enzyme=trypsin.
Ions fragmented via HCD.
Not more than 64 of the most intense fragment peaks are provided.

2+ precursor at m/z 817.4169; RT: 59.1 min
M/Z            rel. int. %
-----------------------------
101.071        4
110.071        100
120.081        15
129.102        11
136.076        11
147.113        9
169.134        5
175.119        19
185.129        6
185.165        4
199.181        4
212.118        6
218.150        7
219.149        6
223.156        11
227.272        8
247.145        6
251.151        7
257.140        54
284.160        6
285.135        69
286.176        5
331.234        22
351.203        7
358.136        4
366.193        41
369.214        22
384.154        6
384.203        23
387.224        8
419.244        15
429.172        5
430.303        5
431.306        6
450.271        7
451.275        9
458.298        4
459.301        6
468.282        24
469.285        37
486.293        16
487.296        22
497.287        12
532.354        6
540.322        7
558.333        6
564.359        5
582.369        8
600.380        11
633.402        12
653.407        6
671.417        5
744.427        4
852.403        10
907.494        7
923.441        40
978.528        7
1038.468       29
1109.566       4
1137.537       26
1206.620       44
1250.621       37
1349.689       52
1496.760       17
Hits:
1. HFVLVDAGFNDLMR, 99%
Matched intensity: 56%
Backbone bonds with an ion: 9 of 13
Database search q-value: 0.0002
Observed mass: 1632.819 Da
Residues the ladder does not order: G8-D11, L12-M13
Peak labels:
mz,ion
110.07,immonium H
120.08,immonium F
175.12,y1
219.15,int. FV-CO
247.15,int. FV
257.14,a2
285.14,b2
366.19,b3-H2O
384.20,b3
419.24,y3
497.29,b4
852.40,y7
923.44,y8
1038.47,y9
1137.54,y10
1250.62,y11
1349.69,y12
1496.76,y13